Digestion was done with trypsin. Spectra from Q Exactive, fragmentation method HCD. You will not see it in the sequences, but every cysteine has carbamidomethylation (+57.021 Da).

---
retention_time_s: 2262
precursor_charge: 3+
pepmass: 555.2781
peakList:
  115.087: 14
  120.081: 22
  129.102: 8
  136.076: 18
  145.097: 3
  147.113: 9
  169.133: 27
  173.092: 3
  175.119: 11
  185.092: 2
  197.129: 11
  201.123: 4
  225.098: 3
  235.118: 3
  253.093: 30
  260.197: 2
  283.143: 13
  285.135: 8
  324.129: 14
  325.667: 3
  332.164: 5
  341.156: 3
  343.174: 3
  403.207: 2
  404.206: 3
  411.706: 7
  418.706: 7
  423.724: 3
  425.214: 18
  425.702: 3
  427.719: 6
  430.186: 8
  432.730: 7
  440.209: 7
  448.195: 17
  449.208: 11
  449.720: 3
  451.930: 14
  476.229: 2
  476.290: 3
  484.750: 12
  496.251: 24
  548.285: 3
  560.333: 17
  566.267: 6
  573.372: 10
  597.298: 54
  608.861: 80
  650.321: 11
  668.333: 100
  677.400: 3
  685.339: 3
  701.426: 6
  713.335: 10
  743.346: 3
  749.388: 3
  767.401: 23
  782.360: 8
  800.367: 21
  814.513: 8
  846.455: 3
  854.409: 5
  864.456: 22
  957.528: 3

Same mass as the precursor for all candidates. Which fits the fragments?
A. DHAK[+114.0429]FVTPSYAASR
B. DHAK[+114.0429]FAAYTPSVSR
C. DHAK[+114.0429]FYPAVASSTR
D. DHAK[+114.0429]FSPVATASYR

D = DHAK[+114.0429]FSPVATASYR. How many b and y ions match? 5 for A, 5 for B, 5 for C and 13 for D.

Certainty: confident, 99%
Fragment annotation: 668.333 [y6]; 597.298 [y5]; 253.093 [b2]; 169.133 [int PV-CO]; 496.251 [y4]; 767.401 [y7]; 864.456 [y8]; 120.081 [immonium F]; 800.367 [b6]; 425.214 [y3]; 136.076 [immonium Y]; 324.129 [b3]; 175.119 [y1]; 650.321 [y6-H2O]; 197.129 [int PV]; 713.335 [b5]; 782.360 [b6-H2O]; 432.730 [y8++]; 440.209 [b7-H2O++]; 566.267 [b4]; 173.092 [int AT]; 145.097 [int AT-CO]; 685.339 [a5]; 225.098 [a2]; 749.388 [y7-H2O]; 325.667 [y6-H2O++]; 423.724 [y8-H2O++]; 548.285 [int AK[+114.0429]FS]; 185.092 [int SP]